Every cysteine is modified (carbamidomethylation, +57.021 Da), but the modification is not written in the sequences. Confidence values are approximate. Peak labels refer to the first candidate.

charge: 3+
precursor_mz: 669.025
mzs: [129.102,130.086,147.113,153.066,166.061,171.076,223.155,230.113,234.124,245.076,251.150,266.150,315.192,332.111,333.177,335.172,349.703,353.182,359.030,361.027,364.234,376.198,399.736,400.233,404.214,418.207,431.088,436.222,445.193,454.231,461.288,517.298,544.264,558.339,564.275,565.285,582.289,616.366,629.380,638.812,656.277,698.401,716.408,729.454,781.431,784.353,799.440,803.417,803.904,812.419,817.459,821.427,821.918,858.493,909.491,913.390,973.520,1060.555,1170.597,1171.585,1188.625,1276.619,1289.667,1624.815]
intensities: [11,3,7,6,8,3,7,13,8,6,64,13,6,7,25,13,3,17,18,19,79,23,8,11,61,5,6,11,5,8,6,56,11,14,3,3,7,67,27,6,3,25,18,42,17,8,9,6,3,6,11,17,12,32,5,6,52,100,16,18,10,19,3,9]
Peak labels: 147.113: y1 | 333.177: y3 | 404.214: y4 | 517.298: y5 | 616.366: y6 | 729.454: y7 | 858.493: y8 | 973.520: y9 | 1060.555: y10 | 1289.667: y12 | 821.427: y16²⁺ | 251.150: b2 | 364.234: b3 | 461.288: b4 | 558.339: b5 | 629.380: b6 | 315.192: b6²⁺ | 716.408: b7 | 817.459: b8 | 1276.619: b12 | 638.812: b12²⁺ | 129.102: y1-H2O | 130.086: y1-NH3 | 1170.597: y11-H2O | 1171.585: y11-NH3 | 1624.815: y16-NH3 | 812.419: y16-H2O²⁺ | 698.401: b7-H2O | 349.703: b7-H2O²⁺ | 799.440: b8-H2O | 565.285: b11-H2O²⁺ | 223.155: a2 | 230.113: internal-TQ | 245.076: internal-DE | 266.150: internal-PPA | 332.111: internal-SDE | 353.182: internal-PPAS | 445.193: internal-SDEI | 454.231: internal-PPAST | 582.289: internal-PPASTQ
Plausible peptides:
  IHIPPASTQSDEIVIAGEK (confident)
Mods: none
Chemical formula: C88H145N23O30
Theoretical neutral mass: 2004.0528 Da
Backbone bonds with an ion: 16 of 18
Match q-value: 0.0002
Neutral mass: 2004.053 Da
Residues the ladder does not order: I1-H2, G17-E18

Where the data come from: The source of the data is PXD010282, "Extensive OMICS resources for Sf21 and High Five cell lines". Species listed for the study: Spodoptera frugiperda and Trichoplusia ni. Experimental condition: strain: High Five; material: cells; extract: tryptic peptides, high pH reversed-phase prefractionated; method: MaxQuant Andromeda peak list, HCD FTMS. The digestion used trypsin. Peaks come from MaxQuant's processed lists, in which most multiply charged fragments are given as 1+.